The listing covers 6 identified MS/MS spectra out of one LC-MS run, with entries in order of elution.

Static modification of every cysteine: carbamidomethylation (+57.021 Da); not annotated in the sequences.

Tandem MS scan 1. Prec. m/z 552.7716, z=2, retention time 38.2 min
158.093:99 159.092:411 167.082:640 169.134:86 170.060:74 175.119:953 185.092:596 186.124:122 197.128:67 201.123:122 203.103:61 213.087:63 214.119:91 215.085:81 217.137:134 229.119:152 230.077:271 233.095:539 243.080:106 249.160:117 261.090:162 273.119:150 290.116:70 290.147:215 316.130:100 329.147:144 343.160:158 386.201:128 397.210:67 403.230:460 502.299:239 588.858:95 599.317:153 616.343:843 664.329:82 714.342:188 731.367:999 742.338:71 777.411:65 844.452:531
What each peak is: 158.09 -> y1-NH3, 175.12 -> y1, 186.12 -> int. NV-CO, 201.12 -> int. ID-CO, 214.12 -> int. NV, 229.12 -> int. ID, 230.08 -> int. DN, 233.10 -> a2, 243.08 -> b2-H2O, 261.09 -> b2, 273.12 -> y2-NH3, 290.15 -> y2, 329.15 -> int. DNV, 343.16 -> int. IDN, 386.20 -> y3-NH3, 403.23 -> y3, 502.30 -> y4, 599.32 -> y5-NH3, 616.34 -> y5, 714.34 -> y6-NH3, 731.37 -> y6, 844.45 -> y7
Best candidate: EMIDNVIDR
Est. probability: 99%
Explained intensity: 70%
Bonds covered: 7 of 8
Source protein: Tubulin alpha chain (MMYC01_205022, A0A175W120)
Observed mass: 1103.529 Da

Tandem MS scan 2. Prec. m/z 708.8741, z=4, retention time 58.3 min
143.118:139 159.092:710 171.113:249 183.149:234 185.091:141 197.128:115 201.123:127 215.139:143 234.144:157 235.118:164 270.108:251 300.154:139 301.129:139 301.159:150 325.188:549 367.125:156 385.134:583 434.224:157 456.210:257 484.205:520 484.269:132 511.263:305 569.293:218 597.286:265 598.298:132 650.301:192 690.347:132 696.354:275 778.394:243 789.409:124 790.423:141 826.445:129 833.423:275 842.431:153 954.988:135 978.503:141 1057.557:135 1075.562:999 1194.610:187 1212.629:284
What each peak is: 159.09 -> imm. W, 197.13 -> b2-H2O, 215.14 -> b2, 234.14 -> y2, 270.11 -> int. PGD, 300.15 -> int. TTP, 325.19 -> int. PIN, 385.13 -> int. PGDD, 434.22 -> y4, 484.21 -> int. PGDDV, 511.26 -> int. PINW, 597.29 -> int. PGDDVI, 598.30 -> y11-NH3++, 650.30 -> y6, 778.39 -> y7, 826.45 -> b7, 978.50 -> y9, 1057.56 -> y10-H2O, 1075.56 -> y10, 1194.61 -> b11, 1212.63 -> y11
Best candidate: ITTPINWVPGDDVIVHPSIKTDEASK
Est. probability: 90%
Explained intensity: 65%
Bonds covered: 10 of 25
Source protein: Mitochondrial peroxiredoxin PRX1 (MMYC01_202536, A0A175W8P5)
Observed mass: 2831.467 Da

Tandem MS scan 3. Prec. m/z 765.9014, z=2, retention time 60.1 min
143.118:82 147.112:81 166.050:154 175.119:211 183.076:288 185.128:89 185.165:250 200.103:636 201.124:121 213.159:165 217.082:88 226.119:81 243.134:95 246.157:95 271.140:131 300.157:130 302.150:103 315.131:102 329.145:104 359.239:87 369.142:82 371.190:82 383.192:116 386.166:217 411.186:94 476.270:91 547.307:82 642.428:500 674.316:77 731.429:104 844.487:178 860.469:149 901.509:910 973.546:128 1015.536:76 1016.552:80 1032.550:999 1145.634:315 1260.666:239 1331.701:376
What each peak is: 175.12 -> y1, 183.08 -> b2-NH3, 185.13 -> int. AI, 185.17 -> int. LV-CO, 200.10 -> b2, 213.16 -> int. LV, 246.16 -> y2, 271.14 -> b3, 300.16 -> int. ADI, 315.13 -> int. QAD, 359.24 -> y3, 369.14 -> b4-NH3, 386.17 -> b4, 642.43 -> y6, 844.49 -> y8, 901.51 -> y9, 1032.55 -> y10, 1145.63 -> y11, 1260.67 -> y12, 1331.70 -> y13
Best candidate: AQADIMGSDLVAIAR
Est. probability: 99%
Explained intensity: 75%
Bonds covered: 10 of 14
Source protein: Isocitrate lyase (MMYC01_208095, A0A175VZY6)
Observed mass: 1529.788 Da

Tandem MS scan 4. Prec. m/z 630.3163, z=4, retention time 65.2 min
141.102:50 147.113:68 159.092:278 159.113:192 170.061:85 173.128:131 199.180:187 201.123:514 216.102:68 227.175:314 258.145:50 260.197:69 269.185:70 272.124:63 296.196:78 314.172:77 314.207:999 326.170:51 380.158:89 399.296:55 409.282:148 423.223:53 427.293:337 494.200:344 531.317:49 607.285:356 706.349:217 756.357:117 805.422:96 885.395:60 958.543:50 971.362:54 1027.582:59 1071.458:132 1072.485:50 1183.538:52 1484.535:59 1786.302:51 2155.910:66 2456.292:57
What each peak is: 147.11 -> y1, 260.20 -> y2, 272.12 -> int. AEA, 314.17 -> int. IAE, 314.21 -> y3-NH3, 326.17 -> int. PEV, 380.16 -> b3, 494.20 -> b4, 531.32 -> y5, 607.29 -> b5, 706.35 -> b6, 805.42 -> b7
Best candidate: (+42.01)-AEHNIVVFAGDHCGPEVIAEAIK
Est. probability: 90%
Explained intensity: 42%
Bonds covered: 8 of 22
Source protein: 3-isopropylmalate dehydrogenase (MMYC01_207735, A0A175VWJ3)
Observed mass: 2517.236 Da

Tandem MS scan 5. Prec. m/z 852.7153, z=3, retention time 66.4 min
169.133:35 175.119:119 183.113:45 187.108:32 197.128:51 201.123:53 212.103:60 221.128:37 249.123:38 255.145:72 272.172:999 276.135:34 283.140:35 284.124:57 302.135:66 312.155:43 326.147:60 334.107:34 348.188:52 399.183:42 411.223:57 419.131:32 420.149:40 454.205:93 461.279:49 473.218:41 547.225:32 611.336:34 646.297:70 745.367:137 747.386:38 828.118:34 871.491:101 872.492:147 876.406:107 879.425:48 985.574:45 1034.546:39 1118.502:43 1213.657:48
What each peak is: 175.12 -> y1, 187.11 -> b2, 212.10 -> int. PN, 221.13 -> int. TF-CO, 249.12 -> int. TF, 255.15 -> y2-NH3, 272.17 -> y2, 276.14 -> int. FQ, 284.12 -> b3-H2O, 302.14 -> b3, 326.15 -> int. PNN, 454.21 -> int. PNNQ, 473.22 -> int. NQMV, 547.23 -> y4, 646.30 -> y5, 745.37 -> y6, 876.41 -> y7, 1118.50 -> y9
Best candidate: VSDLTFQCFEPNNQMVVCDPR
Est. probability: 90%
Explained intensity: 66%
Bonds covered: 9 of 20
Source protein: Tubulin alpha chain (MMYC01_205022, A0A175W120)
Observed mass: 2555.124 Da

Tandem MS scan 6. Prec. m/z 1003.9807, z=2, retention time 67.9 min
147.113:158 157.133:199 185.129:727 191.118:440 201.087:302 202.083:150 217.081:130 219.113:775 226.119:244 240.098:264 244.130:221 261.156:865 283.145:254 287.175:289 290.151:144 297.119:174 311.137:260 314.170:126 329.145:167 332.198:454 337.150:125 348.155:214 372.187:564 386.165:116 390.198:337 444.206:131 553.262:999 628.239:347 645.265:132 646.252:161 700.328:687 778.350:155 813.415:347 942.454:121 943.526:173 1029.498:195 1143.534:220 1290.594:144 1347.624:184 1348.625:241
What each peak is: 147.11 -> y1, 157.13 -> a2, 185.13 -> b2, 191.12 -> int. AF-CO, 201.09 -> int. AE, 202.08 -> int. NS, 217.08 -> int. SE, 219.11 -> int. AF, 244.13 -> y2-NH3, 261.16 -> y2, 283.15 -> int. FY-CO, 290.15 -> int. AFA, 311.14 -> int. FY, 329.15 -> int. AEQ, 332.20 -> b3, 348.16 -> int. FAE, 372.19 -> y3-H2O, 386.17 -> int. AEQG, 390.20 -> y3, 444.21 -> int. NSEL, 553.26 -> y4, 700.33 -> y5, 813.42 -> y6, 942.45 -> y7, 1029.50 -> y8, 1143.53 -> y9, 1290.59 -> y10, 1347.62 -> y11, 1348.63 -> y11 isotope
Best candidate: LAFAEQGFNSELFYENK
Est. probability: 99%
Explained intensity: 82%
Bonds covered: 13 of 16
Source protein: Eukaryotic translation initiation factor 5B (MMYC01_200974, A0A175WF28)
Observed mass: 2005.947 Da

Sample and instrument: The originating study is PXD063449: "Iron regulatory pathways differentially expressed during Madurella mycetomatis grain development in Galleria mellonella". Sample organism: Madurella mycetomatis. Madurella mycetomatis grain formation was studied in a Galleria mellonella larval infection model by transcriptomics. Conditions of this sample: strain: MM55; material: mycelia; treatment: iron limitation; time: 7 days; medium: iron-deplete yeast nitrogen base with glucose and glutamine, pH 6.5; extract: SDS lysate, FASP tryptic digest. Cleaved with trypsin. Acquisition: HCD on Q Exactive.